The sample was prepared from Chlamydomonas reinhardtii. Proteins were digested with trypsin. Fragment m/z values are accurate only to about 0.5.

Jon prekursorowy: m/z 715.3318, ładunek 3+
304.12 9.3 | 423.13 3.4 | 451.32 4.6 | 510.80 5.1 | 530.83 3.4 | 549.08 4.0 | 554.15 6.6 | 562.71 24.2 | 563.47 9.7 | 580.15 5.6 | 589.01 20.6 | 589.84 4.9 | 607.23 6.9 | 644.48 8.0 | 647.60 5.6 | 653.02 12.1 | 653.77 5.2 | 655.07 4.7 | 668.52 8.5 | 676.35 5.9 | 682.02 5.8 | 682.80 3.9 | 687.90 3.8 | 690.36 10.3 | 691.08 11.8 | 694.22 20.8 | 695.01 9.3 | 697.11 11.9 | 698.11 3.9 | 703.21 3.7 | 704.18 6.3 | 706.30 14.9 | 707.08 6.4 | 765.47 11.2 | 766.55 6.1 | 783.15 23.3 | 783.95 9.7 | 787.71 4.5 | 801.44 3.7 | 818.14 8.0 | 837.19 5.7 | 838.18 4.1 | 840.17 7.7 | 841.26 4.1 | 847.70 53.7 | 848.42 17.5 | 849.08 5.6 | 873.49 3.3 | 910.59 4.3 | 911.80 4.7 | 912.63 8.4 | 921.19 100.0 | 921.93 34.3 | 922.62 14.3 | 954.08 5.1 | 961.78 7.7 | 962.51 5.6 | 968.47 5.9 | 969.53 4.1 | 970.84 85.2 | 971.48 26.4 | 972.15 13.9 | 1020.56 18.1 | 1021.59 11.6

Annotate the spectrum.
y15^2 921.19
y16^2 970.84
y14^2 847.70
b9^2 562.71
y13^2 783.15
y10^2 589.01
y9 1020.56
y7-18 848.42
y11^2 653.02
y9 isotope 1021.59
y6 765.47
b12^2 690.36
b3 304.12
y5 668.52
y6 isotope 766.55
b8 968.47
y9^2 510.80
b4 451.32
b8 isotope 969.53

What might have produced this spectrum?
  GM[+15.9949]VFEEMQRPGTPMYNIK - 0.99

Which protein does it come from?
Elongation factor Tu, chloroplastic (CHLRE_12g516200v5, A8JHX9), residues 755 to 772.

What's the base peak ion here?
The peak at m/z 921.19 is assigned to y15^2, which represents the last 15 residues (FEEMQRPGTPMYNIK), charge 2+.

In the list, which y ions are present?
y5, y6, y9, y10, y11, y13, y14, y15 and y16.

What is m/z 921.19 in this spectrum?
The signal at m/z 921.19 is annotated y15^2: the last 15 residues (FEEMQRPGTPMYNIK), charge 2+.